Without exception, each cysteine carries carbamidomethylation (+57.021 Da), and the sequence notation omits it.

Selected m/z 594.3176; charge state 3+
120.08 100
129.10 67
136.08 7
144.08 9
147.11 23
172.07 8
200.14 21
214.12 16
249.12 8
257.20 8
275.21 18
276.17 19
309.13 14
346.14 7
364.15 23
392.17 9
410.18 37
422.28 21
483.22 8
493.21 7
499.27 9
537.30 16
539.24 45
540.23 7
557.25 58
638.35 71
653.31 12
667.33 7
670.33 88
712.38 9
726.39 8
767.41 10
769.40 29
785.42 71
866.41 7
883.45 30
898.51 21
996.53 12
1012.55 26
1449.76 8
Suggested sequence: (carb)-QHTFLVNLFTDFKK
Certainty: high, 90%
Other possibilities: nothing close
Calculated mass: 1779.9308 Da; Mass error: +0.1 ppm; Share of listed intensity explained: 92%; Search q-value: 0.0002; From protein: Eukaryotic translation initiation factor 3 subunit B (LOC113494682, A0A7E5VL21); Location: 135-148; Protein's organism: Trichoplusia ni; Observed mass: 1779.931 Da; Order taken from the database: none
Explained peaks:
- y1 +K, 147.11
- y2 +K, 275.21
- y3 +F, 422.28
- y4 +D, 537.30
- y5 +T, 638.35
- y6 +F, 785.42
- y7 +L, 898.51
- y8 +N, 1012.55
- b1 +(carb)-Q, 172.07
- b2 +H, 309.13
- b3 +T, 410.18
- b4 +F, 557.25
- b5 +L, 670.33
- b6 +V, 769.40
- b7 +N, 883.45
- b8 +L, 996.53
- y1-H2O, 129.10
- y2-H2O, 257.20
- y6-H2O, 767.41
- b3-H2O, 392.17
- b4-H2O, 539.24
- b4-NH3, 540.23
- b5-NH3, 653.31
- b7-NH3, 866.41
- a1, 144.08
- int(VN), 214.12
- int(TF), 249.12
- int(FK), 276.17
- int(FTD-H2O), 346.14
- int(FTD), 364.15
- int(HTFL), 499.27
- F immonium, 120.08

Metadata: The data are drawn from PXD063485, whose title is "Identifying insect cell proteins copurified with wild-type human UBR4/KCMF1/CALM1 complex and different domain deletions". Biological source: Trichoplusia ni. Complexes overexpressed in High Five cells, purified by HisTrap and size-exclusion chromatography; in-solution urea denaturation, DTT/IAA, digestion with trypsin, LysC or AspN (semi-specific N-terminal search); Orbitrap Exploris 480. Sample details: strain: High Five cells; material: purified recombinant human UBR4/KCMF1/CALM1 complex with copurified insect proteins; extract: HisTrap affinity and size-exclusion purification. Proteins were digested with trypsin. Fragmentation by HCD; spectra measured on Orbitrap Exploris 480.